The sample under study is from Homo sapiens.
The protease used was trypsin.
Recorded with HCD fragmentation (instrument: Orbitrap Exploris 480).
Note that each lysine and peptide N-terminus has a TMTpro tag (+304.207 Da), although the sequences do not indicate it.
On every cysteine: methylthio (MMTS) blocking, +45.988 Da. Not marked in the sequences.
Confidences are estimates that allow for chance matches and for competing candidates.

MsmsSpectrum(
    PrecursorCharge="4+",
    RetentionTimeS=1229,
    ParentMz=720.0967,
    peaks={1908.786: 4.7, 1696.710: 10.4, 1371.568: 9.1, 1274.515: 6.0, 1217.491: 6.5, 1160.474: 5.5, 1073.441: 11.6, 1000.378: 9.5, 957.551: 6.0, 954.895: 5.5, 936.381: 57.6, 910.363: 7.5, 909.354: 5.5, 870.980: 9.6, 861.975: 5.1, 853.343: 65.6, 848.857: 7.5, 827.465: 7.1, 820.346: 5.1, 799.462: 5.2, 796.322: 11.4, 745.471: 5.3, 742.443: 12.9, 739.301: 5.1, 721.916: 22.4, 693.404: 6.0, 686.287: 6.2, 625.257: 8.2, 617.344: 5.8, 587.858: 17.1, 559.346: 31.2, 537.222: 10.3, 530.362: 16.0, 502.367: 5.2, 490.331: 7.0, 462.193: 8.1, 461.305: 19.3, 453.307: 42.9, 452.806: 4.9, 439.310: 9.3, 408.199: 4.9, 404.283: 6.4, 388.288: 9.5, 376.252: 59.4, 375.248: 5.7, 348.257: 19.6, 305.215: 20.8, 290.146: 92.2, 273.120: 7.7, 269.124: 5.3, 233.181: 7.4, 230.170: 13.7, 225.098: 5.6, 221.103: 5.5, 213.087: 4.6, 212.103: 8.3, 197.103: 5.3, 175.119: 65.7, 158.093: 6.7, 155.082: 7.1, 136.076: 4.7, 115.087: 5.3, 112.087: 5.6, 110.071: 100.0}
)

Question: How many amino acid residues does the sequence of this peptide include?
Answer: Length: 24 residues.

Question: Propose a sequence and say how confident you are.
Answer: APKPDGPGGGPGGSHM[Oxidation]GGNYGDDR (prob. 99%)

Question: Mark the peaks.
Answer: y1 = 175.12 | y2 = 290.15 | y4 = 462.19 | y5 = 625.26 | y6 = 739.30 | y7 = 796.32 | y8 = 853.34 | y9 = 1000.38 | b1 = 376.25 | b3++ = 453.31 | b5++ = 559.35 | b6++ = 587.86 | b9++ = 693.40 | b10++ = 721.92 | b13++ = 827.47 | b14++ = 870.98 | y1-NH3 = 158.09 | y2-NH3 = 273.12 | y9-CH4SO = 936.38 | y10-CH4SO = 1073.44 | y11-CH4SO = 1160.47 | y12-CH4SO = 1217.49 | y13-CH4SO = 1274.52 | y14-CH4SO = 1371.57 | y19-CH4SO = 1696.71 | y21-CH4SO = 1908.79 | b14-H2O++ = 861.98 | a1 = 348.26 | int. GP = 155.08 | int. SH-CO = 197.10 | int. GPG = 212.10 | int. PD = 213.09 | int. SH = 225.10 | int. GPGG = 269.12 | int. PK-CO = 502.37 | int. PK = 530.36 | int. PKPD = 742.44 | int. PKPDG = 799.46 | immonium H = 110.07 | immonium R-NH3 = 112.09 | immonium Y = 136.08 | tag ion = 305.22

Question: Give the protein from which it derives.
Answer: RNA-binding protein FUS (FUS, P35637), residues 449 to 472.